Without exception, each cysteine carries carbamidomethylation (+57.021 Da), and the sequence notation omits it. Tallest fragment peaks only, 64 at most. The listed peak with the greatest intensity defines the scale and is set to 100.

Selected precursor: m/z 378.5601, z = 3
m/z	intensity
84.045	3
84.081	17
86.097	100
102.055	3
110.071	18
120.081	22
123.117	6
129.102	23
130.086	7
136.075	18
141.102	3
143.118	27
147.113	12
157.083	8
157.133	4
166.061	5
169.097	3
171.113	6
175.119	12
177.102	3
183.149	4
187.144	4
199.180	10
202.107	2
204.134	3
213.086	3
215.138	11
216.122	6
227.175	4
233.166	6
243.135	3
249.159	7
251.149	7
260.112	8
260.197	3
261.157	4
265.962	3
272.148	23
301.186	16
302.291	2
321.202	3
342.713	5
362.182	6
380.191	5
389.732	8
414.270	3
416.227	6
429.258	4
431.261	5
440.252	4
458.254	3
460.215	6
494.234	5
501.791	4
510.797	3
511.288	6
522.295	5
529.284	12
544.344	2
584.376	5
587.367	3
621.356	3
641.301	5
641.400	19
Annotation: 147.11 = y1 +K, 204.13 = y2 +G, 261.16 = y3 +G, 431.26 = y5 +GI, 544.34 = y6 +L, 641.40 = y7 +P, 321.20 = y7(2+), 389.73 = y8(2+) +H, 510.80 = y10(2+) +EI, 243.14 = b2 +LE, 129.10 = y1-H2O, 130.09 = y1-NH3, 501.79 = y10-H2O(2+), 215.14 = a2, 362.18 = int. EIH-H2O, 380.19 = int. EIH, 84.05 = immonium E-H2O, 84.08 = immonium K-NH3, 86.10 = immonium L/I, 102.06 = immonium E, 110.07 = immonium H
Putative peptide: LEIHPLGIGGK, almost certain, 99%
Mods: none
Elemental formula: C52H88N14O14
Precursor error: -1.7 ppm
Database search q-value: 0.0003
Neutral mass: 1132.658 Da

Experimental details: Cleavage enzyme: trypsin.